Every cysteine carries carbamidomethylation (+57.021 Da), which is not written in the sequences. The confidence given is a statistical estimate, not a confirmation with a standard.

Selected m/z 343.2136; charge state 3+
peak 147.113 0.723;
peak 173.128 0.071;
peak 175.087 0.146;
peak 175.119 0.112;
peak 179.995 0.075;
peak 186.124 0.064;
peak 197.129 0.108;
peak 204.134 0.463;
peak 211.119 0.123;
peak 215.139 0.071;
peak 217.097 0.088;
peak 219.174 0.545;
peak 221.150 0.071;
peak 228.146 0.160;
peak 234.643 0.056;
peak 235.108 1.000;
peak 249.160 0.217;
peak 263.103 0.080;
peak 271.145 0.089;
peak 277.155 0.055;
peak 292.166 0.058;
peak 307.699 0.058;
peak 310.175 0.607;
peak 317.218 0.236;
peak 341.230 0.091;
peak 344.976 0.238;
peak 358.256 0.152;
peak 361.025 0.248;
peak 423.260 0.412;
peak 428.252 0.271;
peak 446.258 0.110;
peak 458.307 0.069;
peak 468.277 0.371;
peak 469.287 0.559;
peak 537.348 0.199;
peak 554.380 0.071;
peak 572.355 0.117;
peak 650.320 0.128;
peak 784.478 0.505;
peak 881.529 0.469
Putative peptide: ARLQIEIGK - 99%
Modifications: none
Calculated mass: 1026.6186 Da
Precursor error: +0.4 ppm
Bonds covered: 7 of 8
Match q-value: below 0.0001
Protein: Lamin-B2 (LMNB2, Q03252)
Protein's organism: Homo sapiens
Fragment matches:
147.113  y1
186.124  y2-H2O
204.134  y2
211.119  b2-NH3
228.146  b2
317.218  y3
341.230  b3
428.252  y4-H2O
446.258  y4
469.287  b4
881.529  b8

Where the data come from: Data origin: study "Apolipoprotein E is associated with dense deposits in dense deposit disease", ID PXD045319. The sample under study is from Homo sapiens. Conditions of this sample: material: laser-microdissected glomeruli (FFPE kidney biopsy); clinical group: C3 glomerulonephritis. Digestion of the proteins employed trypsin.